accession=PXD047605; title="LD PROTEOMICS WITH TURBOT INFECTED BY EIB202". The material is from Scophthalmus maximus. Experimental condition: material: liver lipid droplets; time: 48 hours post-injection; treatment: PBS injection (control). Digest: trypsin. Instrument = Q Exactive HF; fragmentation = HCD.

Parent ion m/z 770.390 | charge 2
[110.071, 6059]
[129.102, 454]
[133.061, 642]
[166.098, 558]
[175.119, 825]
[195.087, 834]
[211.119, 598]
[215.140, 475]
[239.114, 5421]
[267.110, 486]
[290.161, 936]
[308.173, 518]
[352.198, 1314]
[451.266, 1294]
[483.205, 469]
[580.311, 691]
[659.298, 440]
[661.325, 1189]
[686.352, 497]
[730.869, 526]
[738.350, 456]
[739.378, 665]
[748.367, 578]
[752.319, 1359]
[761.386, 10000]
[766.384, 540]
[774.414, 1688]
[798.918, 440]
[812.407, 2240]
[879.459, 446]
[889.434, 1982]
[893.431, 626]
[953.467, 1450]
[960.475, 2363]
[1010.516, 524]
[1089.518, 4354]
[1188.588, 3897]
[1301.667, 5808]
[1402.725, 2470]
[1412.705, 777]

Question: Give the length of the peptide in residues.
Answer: Number of residues: 14.

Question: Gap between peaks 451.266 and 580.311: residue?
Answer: The gap comes to 129.045. The residue that fits is glutamate (E), residue mass 129.043.

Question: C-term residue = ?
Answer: R = arginine.

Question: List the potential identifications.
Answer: {"HTLVEADISAQAER": "confident"}

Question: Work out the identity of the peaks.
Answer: y1 at 175.119; y6 at 661.325; y7 at 774.414; y8 at 889.434; y9 at 960.475; y10 at 1089.518; y11 at 1188.588; y12 at 1301.667; y13 at 1402.725; b2 at 239.114; b3 at 352.198; b4 at 451.266; b5 at 580.311; b7 at 766.384; b8 at 879.459; b7-H2O at 748.367; a2 at 211.119; precursor-H2O^2 at 761.386; internal-TL at 215.140; imm(H) at 110.071

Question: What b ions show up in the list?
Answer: b2, b3, b4, b5, b7 and b8.

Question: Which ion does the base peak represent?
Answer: Peak at m/z 761.386, assigned precursor-H2O^2: the whole peptide after loss of water.

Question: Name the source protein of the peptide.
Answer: Spectrin beta chain (F2P81_008765, A0A6A4T577), residues 631 to 644 (not unique: other genes encoding it, 2).